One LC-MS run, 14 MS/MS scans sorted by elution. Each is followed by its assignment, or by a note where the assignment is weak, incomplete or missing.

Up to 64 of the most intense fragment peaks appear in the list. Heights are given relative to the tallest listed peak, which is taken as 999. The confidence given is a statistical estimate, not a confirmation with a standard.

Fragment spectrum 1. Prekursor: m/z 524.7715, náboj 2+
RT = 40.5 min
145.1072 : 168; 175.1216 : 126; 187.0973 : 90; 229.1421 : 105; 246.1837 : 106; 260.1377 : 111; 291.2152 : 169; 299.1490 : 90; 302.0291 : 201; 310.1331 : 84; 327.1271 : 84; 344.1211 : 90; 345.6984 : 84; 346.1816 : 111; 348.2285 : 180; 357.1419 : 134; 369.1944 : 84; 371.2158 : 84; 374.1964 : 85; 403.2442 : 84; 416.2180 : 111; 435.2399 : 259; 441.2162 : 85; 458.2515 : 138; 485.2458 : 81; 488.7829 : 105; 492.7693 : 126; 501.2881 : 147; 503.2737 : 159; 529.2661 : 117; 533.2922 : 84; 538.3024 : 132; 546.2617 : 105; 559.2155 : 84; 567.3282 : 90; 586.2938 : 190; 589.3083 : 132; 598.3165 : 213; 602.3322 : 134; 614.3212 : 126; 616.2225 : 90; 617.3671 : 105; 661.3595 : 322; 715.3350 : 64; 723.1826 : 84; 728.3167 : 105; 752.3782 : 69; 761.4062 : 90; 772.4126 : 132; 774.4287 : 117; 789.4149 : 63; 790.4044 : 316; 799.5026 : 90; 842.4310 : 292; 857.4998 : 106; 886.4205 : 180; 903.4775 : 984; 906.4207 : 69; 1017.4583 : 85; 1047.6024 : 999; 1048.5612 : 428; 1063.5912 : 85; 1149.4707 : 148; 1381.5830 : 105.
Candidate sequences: none found

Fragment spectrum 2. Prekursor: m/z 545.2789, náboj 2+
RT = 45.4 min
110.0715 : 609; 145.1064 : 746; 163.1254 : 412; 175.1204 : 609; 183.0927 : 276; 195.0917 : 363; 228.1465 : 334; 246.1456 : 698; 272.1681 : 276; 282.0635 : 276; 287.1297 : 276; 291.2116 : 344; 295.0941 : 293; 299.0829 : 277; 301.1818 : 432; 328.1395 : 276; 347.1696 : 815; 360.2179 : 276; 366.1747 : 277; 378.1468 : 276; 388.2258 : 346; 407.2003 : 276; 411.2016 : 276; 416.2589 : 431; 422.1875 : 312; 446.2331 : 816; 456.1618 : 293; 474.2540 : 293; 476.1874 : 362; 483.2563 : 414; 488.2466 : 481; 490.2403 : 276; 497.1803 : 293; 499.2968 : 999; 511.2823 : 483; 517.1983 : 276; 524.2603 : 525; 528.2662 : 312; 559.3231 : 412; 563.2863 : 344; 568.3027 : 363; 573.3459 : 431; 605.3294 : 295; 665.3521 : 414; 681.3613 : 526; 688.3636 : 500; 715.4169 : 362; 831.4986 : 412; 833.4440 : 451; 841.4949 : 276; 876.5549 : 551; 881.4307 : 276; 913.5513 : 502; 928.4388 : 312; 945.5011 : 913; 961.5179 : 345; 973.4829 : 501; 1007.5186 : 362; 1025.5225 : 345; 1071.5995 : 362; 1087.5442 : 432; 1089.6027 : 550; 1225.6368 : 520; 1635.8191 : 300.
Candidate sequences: none found

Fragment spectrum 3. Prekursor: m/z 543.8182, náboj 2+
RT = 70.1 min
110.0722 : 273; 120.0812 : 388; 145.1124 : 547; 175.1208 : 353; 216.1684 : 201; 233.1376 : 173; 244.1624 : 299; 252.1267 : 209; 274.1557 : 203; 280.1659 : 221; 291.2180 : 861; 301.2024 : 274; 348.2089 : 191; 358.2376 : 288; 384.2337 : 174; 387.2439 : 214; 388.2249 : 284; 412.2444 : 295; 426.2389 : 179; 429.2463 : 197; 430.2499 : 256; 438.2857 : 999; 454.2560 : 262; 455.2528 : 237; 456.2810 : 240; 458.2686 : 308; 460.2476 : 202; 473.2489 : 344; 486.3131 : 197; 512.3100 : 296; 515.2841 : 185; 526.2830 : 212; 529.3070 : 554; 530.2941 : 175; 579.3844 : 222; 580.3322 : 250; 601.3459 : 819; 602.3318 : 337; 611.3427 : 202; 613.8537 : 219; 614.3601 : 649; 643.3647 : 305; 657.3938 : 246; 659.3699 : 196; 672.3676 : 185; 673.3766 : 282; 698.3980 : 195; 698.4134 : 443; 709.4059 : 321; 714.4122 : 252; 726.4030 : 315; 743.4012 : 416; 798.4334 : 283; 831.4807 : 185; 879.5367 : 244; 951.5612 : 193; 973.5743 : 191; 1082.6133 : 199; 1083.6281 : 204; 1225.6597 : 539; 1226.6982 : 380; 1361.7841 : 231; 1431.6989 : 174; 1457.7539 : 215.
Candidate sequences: unassigned

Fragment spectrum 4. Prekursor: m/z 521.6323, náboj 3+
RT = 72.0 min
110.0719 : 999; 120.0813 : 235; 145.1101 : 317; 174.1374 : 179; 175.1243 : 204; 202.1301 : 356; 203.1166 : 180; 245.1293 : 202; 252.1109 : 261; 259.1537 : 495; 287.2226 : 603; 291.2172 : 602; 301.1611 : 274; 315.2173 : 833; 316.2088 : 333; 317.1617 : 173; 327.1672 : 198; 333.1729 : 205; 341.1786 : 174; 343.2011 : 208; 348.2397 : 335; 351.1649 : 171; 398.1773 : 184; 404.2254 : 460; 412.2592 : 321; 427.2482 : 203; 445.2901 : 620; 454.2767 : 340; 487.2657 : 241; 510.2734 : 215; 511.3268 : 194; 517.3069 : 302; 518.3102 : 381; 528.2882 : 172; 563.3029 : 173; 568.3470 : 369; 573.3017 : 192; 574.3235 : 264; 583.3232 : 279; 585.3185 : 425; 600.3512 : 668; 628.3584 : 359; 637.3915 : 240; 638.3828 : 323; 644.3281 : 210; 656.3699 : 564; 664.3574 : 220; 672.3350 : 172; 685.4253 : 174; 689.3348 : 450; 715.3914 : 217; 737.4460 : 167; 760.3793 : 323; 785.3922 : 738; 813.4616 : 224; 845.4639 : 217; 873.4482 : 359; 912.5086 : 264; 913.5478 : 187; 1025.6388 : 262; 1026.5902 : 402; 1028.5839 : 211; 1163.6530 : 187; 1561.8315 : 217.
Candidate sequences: not identified

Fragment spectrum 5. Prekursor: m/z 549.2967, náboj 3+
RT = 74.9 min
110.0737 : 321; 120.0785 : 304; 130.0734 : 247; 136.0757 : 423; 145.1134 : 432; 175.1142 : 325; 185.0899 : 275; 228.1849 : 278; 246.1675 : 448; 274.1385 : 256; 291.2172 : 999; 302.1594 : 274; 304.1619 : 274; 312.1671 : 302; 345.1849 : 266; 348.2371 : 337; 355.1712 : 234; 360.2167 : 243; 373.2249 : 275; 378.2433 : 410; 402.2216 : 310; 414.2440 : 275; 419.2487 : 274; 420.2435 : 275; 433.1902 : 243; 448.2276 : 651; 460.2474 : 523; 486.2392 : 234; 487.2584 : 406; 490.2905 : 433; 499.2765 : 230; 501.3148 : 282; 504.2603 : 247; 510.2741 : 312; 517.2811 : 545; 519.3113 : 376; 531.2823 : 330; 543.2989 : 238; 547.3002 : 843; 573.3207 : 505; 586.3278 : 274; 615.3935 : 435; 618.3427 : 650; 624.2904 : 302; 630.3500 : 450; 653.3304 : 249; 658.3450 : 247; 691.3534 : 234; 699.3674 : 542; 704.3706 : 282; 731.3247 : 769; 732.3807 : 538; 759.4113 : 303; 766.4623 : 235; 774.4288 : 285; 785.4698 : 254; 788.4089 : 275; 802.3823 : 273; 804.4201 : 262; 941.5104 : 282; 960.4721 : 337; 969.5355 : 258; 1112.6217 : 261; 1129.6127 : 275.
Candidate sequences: not identified

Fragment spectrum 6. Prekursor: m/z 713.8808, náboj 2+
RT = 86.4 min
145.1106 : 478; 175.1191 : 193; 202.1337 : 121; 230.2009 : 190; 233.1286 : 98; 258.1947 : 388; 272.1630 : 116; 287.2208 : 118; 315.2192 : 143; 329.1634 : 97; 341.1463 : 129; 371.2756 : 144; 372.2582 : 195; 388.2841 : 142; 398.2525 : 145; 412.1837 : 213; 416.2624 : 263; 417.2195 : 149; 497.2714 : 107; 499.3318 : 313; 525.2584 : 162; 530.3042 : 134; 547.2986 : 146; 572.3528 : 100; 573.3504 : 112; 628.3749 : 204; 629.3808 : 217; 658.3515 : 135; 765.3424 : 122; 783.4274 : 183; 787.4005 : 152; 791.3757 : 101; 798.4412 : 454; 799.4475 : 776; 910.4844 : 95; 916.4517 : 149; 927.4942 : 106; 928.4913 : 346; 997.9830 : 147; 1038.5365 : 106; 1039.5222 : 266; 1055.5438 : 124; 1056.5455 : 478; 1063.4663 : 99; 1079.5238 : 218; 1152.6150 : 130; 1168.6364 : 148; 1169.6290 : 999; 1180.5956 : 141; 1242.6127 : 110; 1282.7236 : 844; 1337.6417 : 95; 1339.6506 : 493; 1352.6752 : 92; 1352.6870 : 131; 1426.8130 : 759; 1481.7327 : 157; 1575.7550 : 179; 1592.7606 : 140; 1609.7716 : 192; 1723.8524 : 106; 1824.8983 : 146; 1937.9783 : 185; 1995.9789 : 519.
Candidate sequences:
#1 (itraq4)-LYALM(ox)SAERGR, toss-up
Matched peaks:
145.1106 : 478 (whole tag); 175.1191 : 193 (y1); 202.1337 : 121 (none); 230.2009 : 190 (a1); 233.1286 : 98 (none); 258.1947 : 388 (b1); 272.1630 : 116 (none); 287.2208 : 118 (none); 315.2192 : 143 (none); 329.1634 : 97 (none); 341.1463 : 129 (none); 371.2756 : 144 (none); 372.2582 : 195 (none); 388.2841 : 142 (none); 398.2525 : 145 (none); 412.1837 : 213 (none); 416.2624 : 263 (none); 417.2195 : 149 (none); 497.2714 : 107 (none); 499.3318 : 313 (none); 525.2584 : 162 (none); 530.3042 : 134 (none); 547.2986 : 146 (none); 572.3528 : 100 (none); 573.3504 : 112 (none); 628.3749 : 204 (none); 629.3808 : 217 (none); 658.3515 : 135 (none); 765.3424 : 122 (none); 783.4274 : 183 (none); 787.4005 : 152 (none); 791.3757 : 101 (none); 798.4412 : 454 (none); 799.4475 : 776 (none); 910.4844 : 95 (b7); 916.4517 : 149 (none); 927.4942 : 106 (none); 928.4913 : 346 (none); 997.9830 : 147 (none); 1038.5365 : 106 (none); 1039.5222 : 266 (b8); 1055.5438 : 124 (none); 1056.5455 : 478 (none); 1063.4663 : 99 (none); 1079.5238 : 218 (none); 1152.6150 : 130 (none); 1168.6364 : 148 (none); 1169.6290 : 999 (none); 1180.5956 : 141 (none); 1242.6127 : 110 (none); 1282.7236 : 844 (none); 1337.6417 : 95 (none); 1339.6506 : 493 (none); 1352.6752 : 92 (none); 1352.6870 : 131 (none); 1426.8130 : 759 (none); 1481.7327 : 157 (none); 1575.7550 : 179 (none); 1592.7606 : 140 (none); 1609.7716 : 192 (none); 1723.8524 : 106 (none); 1824.8983 : 146 (none); 1937.9783 : 185 (none); 1995.9789 : 519 (none).

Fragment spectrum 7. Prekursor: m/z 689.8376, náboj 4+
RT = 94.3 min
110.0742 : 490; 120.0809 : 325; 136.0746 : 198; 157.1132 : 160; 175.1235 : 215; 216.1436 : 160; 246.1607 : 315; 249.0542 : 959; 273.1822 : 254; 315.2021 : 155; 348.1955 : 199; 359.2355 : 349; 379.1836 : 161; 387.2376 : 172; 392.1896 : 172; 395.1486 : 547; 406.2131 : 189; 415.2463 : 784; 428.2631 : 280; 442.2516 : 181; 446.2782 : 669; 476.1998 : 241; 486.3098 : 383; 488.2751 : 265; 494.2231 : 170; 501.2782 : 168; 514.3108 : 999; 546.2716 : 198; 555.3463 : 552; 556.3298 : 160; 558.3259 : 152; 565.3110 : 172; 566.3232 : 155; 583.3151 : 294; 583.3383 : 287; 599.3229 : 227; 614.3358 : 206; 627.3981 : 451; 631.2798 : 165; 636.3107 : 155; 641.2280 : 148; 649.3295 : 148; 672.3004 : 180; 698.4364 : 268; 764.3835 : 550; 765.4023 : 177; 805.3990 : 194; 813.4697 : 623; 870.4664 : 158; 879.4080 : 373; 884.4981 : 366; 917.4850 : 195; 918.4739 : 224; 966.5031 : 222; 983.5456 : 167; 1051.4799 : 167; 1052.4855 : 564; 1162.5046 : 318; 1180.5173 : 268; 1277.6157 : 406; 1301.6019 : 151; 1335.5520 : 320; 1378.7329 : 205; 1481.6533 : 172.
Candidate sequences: no reliable match

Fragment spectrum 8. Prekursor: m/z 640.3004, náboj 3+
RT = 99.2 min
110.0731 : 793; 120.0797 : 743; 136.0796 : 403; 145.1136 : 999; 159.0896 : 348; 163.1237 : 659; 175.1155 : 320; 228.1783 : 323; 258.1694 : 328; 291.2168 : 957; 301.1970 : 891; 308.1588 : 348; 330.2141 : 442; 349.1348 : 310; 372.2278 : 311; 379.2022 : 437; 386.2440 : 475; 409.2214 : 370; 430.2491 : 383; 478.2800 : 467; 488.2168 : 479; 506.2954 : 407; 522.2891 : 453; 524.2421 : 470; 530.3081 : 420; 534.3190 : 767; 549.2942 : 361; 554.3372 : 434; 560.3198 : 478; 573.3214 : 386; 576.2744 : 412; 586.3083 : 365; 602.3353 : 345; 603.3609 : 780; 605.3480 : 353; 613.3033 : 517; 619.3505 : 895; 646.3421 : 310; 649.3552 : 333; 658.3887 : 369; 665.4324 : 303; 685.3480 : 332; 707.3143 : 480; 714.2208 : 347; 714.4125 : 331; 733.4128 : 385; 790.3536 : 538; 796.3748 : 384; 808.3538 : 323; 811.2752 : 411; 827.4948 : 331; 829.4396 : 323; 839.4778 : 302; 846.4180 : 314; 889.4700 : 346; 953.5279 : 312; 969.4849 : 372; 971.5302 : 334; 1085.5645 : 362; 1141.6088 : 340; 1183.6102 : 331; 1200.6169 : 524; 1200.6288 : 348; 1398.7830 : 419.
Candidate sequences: unidentified

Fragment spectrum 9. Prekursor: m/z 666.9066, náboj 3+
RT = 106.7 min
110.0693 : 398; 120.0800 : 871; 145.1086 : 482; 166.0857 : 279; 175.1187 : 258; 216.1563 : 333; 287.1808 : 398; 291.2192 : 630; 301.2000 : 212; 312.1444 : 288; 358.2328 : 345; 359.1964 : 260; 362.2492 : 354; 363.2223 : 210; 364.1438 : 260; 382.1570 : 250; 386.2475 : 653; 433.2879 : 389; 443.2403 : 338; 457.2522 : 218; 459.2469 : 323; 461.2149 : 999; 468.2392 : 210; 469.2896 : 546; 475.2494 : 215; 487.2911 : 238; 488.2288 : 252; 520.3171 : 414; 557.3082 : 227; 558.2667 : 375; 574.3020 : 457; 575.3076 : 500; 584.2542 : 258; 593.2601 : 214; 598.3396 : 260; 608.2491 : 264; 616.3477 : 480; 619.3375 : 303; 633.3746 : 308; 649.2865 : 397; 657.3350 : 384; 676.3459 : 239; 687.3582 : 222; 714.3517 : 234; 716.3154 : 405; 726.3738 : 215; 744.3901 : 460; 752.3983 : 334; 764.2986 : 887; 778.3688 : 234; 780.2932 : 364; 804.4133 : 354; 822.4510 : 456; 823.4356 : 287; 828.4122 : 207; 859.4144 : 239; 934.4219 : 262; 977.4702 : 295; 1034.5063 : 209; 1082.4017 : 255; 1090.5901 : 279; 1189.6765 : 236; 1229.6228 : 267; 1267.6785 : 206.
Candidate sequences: no peptide assigned

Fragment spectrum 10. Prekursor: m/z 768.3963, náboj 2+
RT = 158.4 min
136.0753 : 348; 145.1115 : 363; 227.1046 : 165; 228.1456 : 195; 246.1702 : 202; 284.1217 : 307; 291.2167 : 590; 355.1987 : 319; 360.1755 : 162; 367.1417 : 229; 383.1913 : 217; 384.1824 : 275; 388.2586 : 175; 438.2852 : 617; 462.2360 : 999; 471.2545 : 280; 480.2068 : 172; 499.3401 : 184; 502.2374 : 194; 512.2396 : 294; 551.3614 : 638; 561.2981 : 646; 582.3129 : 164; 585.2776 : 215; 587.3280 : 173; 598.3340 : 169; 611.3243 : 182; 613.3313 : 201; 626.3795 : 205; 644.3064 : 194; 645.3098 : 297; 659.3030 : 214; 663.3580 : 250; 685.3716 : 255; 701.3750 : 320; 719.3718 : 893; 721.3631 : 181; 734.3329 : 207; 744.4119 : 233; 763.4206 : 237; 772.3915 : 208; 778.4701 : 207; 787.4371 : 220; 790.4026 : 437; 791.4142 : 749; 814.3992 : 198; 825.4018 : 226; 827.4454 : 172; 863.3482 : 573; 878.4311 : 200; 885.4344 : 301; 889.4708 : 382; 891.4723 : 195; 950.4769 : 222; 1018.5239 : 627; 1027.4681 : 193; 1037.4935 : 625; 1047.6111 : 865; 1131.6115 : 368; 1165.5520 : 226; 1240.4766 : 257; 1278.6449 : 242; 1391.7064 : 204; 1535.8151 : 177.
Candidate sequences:
#1 (itraq4)-LIQPDFAAVLC(mmts)R, toss-up
Matched peaks:
136.0753 : 348 (none); 145.1115 : 363 (whole tag); 227.1046 : 165 (none); 228.1456 : 195 (none); 246.1702 : 202 (none); 284.1217 : 307 (none); 291.2167 : 590 (none); 355.1987 : 319 (none); 360.1755 : 162 (none); 367.1417 : 229 (none); 383.1913 : 217 (none); 384.1824 : 275 (none); 388.2586 : 175 (none); 438.2852 : 617 (none); 462.2360 : 999 (none); 471.2545 : 280 (none); 480.2068 : 172 (none); 499.3401 : 184 (b3); 502.2374 : 194 (none); 512.2396 : 294 (none); 551.3614 : 638 (none); 561.2981 : 646 (none); 582.3129 : 164 (none); 585.2776 : 215 (none); 587.3280 : 173 (none); 598.3340 : 169 (none); 611.3243 : 182 (none); 613.3313 : 201 (none); 626.3795 : 205 (none); 644.3064 : 194 (none); 645.3098 : 297 (none); 659.3030 : 214 (none); 663.3580 : 250 (none); 685.3716 : 255 (none); 701.3750 : 320 (none); 719.3718 : 893 (none); 721.3631 : 181 (none); 734.3329 : 207 (none); 744.4119 : 233 (none); 763.4206 : 237 (none); 772.3915 : 208 (none); 778.4701 : 207 (none); 787.4371 : 220 (none); 790.4026 : 437 (none); 791.4142 : 749 (none); 814.3992 : 198 (none); 825.4018 : 226 (y7); 827.4454 : 172 (none); 863.3482 : 573 (none); 878.4311 : 200 (none); 885.4344 : 301 (none); 889.4708 : 382 (none); 891.4723 : 195 (none); 950.4769 : 222 (none); 1018.5239 : 627 (none); 1027.4681 : 193 (none); 1037.4935 : 625 (y9); 1047.6111 : 865 (none); 1131.6115 : 368 (none); 1165.5520 : 226 (y10); 1240.4766 : 257 (none); 1278.6449 : 242 (y11); 1391.7064 : 204 (none); 1535.8151 : 177 (p).

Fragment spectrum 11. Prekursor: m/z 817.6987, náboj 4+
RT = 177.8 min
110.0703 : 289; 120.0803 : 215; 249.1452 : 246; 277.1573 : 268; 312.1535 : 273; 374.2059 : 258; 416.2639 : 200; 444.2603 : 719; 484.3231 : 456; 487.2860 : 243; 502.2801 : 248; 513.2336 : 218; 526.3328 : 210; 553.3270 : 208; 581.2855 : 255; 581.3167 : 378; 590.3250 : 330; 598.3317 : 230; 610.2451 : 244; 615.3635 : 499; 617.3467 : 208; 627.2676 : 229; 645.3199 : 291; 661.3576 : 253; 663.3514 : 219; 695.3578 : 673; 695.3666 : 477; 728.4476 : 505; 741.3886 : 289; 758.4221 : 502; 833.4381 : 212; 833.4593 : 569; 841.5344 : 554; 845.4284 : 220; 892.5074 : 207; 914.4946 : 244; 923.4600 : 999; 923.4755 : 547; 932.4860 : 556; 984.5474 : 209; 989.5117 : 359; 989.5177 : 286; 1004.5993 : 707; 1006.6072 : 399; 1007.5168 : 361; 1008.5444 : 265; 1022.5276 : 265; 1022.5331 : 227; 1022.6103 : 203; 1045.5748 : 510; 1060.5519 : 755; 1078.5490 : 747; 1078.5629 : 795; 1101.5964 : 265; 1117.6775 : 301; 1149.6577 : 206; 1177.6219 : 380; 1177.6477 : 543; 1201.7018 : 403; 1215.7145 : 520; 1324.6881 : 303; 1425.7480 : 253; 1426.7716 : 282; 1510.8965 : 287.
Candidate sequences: no confident match

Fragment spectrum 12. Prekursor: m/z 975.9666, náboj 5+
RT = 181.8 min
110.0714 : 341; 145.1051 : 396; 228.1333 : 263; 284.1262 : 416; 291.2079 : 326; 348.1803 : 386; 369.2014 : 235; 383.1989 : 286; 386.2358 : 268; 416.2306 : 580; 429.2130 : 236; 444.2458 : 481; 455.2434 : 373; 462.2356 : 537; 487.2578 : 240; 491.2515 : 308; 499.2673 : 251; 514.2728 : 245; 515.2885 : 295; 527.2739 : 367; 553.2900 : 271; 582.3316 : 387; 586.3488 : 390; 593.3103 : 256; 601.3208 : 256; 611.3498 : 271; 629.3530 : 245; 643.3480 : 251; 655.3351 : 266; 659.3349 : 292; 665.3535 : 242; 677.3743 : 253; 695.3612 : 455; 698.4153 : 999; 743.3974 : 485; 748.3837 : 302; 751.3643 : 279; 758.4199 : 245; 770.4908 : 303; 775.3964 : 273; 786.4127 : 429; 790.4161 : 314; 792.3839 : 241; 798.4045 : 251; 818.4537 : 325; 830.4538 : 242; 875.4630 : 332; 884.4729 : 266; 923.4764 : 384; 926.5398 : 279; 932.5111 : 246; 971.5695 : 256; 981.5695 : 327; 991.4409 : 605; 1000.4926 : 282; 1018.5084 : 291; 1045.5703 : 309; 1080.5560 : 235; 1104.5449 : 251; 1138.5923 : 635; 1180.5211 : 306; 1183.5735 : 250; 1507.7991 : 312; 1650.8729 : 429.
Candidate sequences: no confident match

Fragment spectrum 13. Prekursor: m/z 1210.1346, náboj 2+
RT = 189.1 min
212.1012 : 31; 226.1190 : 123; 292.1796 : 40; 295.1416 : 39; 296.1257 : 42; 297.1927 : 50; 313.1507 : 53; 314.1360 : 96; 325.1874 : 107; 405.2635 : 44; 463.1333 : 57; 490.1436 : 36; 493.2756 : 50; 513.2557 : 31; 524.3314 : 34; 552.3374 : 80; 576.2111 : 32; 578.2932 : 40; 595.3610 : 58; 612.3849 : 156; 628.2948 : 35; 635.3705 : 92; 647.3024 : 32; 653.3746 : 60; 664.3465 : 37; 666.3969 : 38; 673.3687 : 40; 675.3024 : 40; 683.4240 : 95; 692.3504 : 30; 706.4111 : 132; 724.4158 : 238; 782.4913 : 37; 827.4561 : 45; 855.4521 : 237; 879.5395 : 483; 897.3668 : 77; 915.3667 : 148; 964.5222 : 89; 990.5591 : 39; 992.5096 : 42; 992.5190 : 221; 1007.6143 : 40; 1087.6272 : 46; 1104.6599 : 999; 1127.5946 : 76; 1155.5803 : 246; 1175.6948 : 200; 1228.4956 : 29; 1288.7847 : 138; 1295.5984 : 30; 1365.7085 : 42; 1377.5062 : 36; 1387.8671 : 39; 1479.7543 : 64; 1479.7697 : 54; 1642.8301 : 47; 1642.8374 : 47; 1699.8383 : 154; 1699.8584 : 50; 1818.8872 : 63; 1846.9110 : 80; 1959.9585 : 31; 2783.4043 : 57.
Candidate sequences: no reliable match

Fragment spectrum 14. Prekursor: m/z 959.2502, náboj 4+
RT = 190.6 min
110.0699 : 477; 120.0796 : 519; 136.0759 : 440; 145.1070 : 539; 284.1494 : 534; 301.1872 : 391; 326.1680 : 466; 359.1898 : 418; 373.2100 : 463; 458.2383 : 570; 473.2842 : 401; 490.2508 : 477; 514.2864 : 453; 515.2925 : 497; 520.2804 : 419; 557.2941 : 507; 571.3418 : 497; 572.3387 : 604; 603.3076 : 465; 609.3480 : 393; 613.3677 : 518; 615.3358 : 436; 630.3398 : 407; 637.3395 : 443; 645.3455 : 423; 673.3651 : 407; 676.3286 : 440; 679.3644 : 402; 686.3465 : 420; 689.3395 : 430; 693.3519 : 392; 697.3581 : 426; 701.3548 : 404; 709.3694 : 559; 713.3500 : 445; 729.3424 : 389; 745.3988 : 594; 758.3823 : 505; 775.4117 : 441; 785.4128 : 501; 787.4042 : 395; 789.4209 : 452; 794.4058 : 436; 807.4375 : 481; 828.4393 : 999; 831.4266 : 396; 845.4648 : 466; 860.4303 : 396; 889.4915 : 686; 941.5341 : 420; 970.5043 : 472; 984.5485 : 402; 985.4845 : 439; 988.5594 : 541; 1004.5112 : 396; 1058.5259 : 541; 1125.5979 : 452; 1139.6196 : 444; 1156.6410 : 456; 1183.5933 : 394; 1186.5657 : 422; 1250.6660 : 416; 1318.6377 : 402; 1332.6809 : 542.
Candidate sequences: none found

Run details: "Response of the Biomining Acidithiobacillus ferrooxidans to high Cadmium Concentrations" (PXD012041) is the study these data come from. In terms of species, the sample is from Acidithiobacillus ferrooxidans ATCC 53993. Digestion enzyme: trypsin. MS instrument: TripleTOF 5600.